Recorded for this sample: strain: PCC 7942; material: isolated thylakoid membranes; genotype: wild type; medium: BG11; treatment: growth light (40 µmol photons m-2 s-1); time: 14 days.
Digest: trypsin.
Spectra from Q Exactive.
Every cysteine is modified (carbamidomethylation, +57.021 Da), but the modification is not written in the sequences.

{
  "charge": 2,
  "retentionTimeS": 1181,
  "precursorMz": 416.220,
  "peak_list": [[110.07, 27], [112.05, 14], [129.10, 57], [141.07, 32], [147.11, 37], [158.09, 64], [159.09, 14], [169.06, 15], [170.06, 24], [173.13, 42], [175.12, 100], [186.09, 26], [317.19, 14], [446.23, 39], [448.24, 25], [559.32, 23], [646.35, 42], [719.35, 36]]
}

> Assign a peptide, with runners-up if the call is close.
NASIEAAR
Posterior probability: 99%
Close rivals: none

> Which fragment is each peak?
m/z 158.09: a2+
m/z 169.06: b2-NH3+
m/z 175.12: y1+
m/z 186.09: b2+
m/z 317.19: y3+
m/z 446.23: y4+
m/z 559.32: y5+
m/z 646.35: y6+

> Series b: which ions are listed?
b2.